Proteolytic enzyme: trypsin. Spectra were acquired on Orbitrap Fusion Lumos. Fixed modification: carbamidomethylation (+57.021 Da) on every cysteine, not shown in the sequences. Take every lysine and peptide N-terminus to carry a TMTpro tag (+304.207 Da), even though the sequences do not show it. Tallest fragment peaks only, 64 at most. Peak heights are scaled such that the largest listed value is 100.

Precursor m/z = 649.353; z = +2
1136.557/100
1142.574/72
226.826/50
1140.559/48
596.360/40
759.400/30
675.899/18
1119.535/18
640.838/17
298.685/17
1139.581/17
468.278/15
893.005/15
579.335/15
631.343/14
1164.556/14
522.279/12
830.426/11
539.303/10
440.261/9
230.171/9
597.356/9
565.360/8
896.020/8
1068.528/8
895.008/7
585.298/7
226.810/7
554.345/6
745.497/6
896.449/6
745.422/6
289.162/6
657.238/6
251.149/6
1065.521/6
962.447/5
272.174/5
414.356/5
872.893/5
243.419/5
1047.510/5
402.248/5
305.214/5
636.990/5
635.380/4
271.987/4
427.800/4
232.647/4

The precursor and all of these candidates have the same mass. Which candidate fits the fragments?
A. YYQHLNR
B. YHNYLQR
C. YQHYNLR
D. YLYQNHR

A, that is, YYQHLNR. b and y ions matched: 8 for A, 3 for B, 4 for C and 2 for D.

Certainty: 0.99
Annotation: 289.16 (y2) | 305.21 (whole tag) | 402.25 (y3) | 468.28 (b1) | 522.28 (y4-17) | 539.30 (y4) | 631.34 (b2) | 640.84 (prec-17^2+) | 759.40 (b3) | 830.43 (y6) | 896.45 (b4)